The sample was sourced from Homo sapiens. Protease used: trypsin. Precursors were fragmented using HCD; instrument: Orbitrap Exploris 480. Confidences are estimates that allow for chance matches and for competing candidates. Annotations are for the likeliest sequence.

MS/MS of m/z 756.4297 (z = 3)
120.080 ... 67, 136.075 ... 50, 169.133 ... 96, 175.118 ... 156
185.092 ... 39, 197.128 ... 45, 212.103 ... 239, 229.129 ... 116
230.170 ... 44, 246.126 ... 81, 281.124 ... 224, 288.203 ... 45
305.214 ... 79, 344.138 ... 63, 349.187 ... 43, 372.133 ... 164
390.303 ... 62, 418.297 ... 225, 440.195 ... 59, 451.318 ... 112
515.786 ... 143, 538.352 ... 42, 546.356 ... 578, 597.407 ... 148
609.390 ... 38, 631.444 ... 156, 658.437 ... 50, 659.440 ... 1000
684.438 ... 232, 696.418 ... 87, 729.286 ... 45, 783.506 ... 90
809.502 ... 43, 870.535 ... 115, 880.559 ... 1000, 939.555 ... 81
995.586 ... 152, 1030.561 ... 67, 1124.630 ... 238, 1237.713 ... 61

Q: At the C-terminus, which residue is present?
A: Residue: arginine (R).

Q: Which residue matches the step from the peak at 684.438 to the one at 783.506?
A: Subtraction gives 99.068, which matches the residue mass of valine (V) (99.068).

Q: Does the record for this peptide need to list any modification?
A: Yes. The peptide carries the following: a TMTpro tag on the N-terminus and carbamidomethylation on C6.

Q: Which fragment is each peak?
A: y1 at 175.118, y2 at 288.203, y5 at 597.407, y6 at 684.438, y7 at 783.506, y8 at 880.559, y9 at 995.586, y10 at 1124.630, y11 at 1237.713, b1 at 418.297, b2 at 546.356, b3 at 659.440, b5 at 870.535, b6 at 1030.561, a1 at 390.303, a3 at 631.444, int PV-CO at 169.133, int SP at 185.092, int PV at 197.128, int PN at 212.103, int PNC(+57.02) at 372.133, int PNC(+57.02)IED at 729.286, cleaved tag at 305.214

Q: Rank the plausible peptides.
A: (+304.21)-LQLPNC(+57.02)IEDPVSPIVLR (high, 99%)